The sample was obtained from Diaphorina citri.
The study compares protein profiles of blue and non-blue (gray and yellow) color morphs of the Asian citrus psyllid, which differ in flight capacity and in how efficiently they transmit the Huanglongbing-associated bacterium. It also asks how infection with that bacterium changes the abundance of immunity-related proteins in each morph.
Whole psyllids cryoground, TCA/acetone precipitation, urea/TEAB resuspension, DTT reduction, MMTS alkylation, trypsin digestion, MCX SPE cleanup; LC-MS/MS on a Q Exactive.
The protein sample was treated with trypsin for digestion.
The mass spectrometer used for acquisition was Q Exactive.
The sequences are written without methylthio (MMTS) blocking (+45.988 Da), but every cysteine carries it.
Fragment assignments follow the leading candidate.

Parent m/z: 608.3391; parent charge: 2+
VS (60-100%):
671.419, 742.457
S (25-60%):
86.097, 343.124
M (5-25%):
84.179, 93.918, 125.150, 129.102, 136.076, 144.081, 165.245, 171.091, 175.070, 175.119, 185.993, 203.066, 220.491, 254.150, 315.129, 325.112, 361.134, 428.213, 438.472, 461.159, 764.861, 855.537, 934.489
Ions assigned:
175.119: y1 +R
671.419: y6
742.457: y7 +A
855.537: y8 +I
203.066: b2 +DS
361.134: b4 +GT
343.124: b4-H2O
175.070: a2
86.097: L/I immonium
Candidates, best first:
1) DSGTIAGLNVLR: 90%
Elemental formula: C51H90N16O18
Calculated monoisotopic mass: 1214.6619 Da
Precursor error: +1.4 ppm
Explained intensity: 66%
Backbone bonds with an ion: 5 of 11
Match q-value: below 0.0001
Measured neutral mass: 1214.664 Da
Residues whose order the peaks leave open: D1-S2, G3-T4, G7-L11